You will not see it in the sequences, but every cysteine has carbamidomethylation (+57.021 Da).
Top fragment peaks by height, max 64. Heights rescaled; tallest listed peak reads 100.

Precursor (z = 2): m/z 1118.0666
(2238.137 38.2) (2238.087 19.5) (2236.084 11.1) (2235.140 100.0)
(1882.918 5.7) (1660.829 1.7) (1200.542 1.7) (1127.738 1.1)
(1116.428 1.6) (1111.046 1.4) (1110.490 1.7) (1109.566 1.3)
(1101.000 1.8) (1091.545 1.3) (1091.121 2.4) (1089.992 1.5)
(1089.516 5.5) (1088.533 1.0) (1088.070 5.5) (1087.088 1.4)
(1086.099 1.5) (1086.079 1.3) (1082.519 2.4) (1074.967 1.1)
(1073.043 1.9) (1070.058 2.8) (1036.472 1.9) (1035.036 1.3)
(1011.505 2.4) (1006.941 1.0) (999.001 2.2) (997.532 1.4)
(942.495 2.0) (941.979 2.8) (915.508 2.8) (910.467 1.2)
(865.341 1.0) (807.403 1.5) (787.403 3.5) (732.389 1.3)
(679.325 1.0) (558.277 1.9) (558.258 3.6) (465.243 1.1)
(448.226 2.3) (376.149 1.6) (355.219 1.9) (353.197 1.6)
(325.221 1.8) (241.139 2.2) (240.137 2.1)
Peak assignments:
240.137 b3
448.226 y4
787.403 y7
915.508 y8
941.979 y16 2+
1086.079 p-CH4SO 2+
1109.566 p-NH3 2+
1882.918 y16
Best candidate: APAIPYDYTSQIKPELPGM(+15.99)K
Estimated probability: 0.90
Other candidates: none found
Mods: oxidation on M19
Elemental formula: C102H159N23O31S
Mass error: -4.8 ppm
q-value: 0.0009
Source protein: T9SS C-terminal target domain-containing protein (D1632_09960, A0A3M7LEH2)
Position in protein: 421-440
Organism: Chryseobacterium nematophagum
Order not shown by the fragments: A1-A3, P5-I12, P14-L16, P17-K20

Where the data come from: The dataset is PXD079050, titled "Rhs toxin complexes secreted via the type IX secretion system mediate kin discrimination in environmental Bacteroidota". The sample was obtained from Chryseobacterium nematophagum. Conditions of this sample: material: culture supernatant (secreted proteins); genotype: wild type; time: overnight culture; extract: TCA precipitation. Peptides were generated by digestion with trypsin. Measurements were performed with timsTOF HT as the instrument.